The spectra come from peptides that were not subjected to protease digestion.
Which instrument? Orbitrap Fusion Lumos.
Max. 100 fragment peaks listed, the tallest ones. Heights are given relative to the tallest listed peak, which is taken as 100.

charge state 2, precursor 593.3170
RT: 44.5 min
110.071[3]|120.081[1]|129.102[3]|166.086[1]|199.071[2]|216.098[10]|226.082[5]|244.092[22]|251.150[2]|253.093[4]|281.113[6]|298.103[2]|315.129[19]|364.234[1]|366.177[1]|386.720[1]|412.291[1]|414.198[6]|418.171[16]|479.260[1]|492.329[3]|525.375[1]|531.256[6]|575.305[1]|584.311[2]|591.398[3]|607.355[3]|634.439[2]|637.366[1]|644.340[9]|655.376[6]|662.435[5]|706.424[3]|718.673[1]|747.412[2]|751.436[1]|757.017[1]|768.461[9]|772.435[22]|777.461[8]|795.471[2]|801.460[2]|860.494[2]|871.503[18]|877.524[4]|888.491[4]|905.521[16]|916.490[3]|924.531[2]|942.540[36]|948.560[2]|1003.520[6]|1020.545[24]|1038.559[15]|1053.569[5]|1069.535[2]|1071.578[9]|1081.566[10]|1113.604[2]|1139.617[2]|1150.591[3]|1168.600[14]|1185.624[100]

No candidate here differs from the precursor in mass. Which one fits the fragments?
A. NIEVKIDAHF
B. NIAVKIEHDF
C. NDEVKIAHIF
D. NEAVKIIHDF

D

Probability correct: 99%
Ion assignments: 166.086 is y1; 281.113 is y2; 418.171 is y3; 531.256 is y4; 644.340 is y5; 772.435 is y6; 386.720 is y6^2+; 871.503 is y7; 942.540 is y8; 1071.578 is y9; 244.092 is b2; 315.129 is b3; 414.198 is b4; 655.376 is b6; 768.461 is b7; 905.521 is b8; 1020.545 is b9; 924.531 is y8-H2O; 1053.569 is y9-H2O; 226.082 is b2-H2O; 298.103 is b3-NH3; 637.366 is b6-H2O; 751.436 is b7-NH3; 888.491 is b8-NH3; 1003.520 is b9-NH3; 216.098 is a2; 877.524 is a8; 584.311 is p-H2O^2+; 1185.624 is p; 251.150 is internal IH; 253.093 is internal HD; 364.234 is internal IIH; 366.177 is internal IHD; 412.291 is internal AVKI; 479.260 is internal IIHD; 492.329 is internal KIIH; 110.071 is Imm-H; 120.081 is Imm-F